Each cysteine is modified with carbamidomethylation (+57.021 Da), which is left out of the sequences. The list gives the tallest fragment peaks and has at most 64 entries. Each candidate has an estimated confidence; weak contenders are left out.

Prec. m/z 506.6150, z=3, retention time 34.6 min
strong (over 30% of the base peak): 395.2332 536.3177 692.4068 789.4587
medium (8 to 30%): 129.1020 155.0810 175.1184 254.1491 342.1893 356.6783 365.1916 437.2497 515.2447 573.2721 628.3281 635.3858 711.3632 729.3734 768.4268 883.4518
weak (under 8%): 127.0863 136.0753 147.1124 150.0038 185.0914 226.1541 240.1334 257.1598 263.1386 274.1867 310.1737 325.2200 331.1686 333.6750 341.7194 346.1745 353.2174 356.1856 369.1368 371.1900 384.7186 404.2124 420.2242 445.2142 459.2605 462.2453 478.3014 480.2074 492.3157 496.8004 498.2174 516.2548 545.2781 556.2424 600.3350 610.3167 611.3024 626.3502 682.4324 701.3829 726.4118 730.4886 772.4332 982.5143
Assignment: KQEQ[Deamidated]LTPGVVYVR - tentative; or KQ[Deamidated]EQLTPGVVYVR - tentative
Positional isomers that this scan does not fully resolve.
Taxon: Homo sapiens
Annotated peaks (best match):
m/z 127.09: internal PG-CO
m/z 136.08: imm(Y)
m/z 155.08: internal PG
m/z 175.12: y(1)+
m/z 185.09: b(3)-NH3++
m/z 240.13: b(2)-NH3+
m/z 254.15: internal PGV
m/z 257.16: b(2)+
m/z 263.14: internal VY
m/z 274.19: y(2)+
m/z 353.22: internal PGVV
m/z 356.19: b(6)-H2O++
m/z 356.68: b(6)-NH3++
m/z 365.19: b(6)++
m/z 395.23: y(7)++
m/z 420.22: y(3)-NH3+
m/z 437.25: y(3)+
m/z 498.22: b(4)-NH3+
m/z 515.24: b(4)+
m/z 536.32: y(4)+
m/z 600.34: a(5)+
m/z 610.32: b(5)-H2O+
m/z 611.30: b(5)-NH3+
m/z 628.33: b(5)+
m/z 635.39: y(5)+
m/z 692.41: y(6)+
m/z 701.38: a(6)+
m/z 711.36: b(6)-H2O+
m/z 729.37: b(6)+
m/z 772.43: y(7)-NH3+
m/z 789.46: y(7)+
m/z 883.45: b(8)+
m/z 982.51: b(9)+

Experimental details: The material is from Homo sapiens. Proteins were subjected to digestion with trypsin. MS2 fragmentation method: HCD.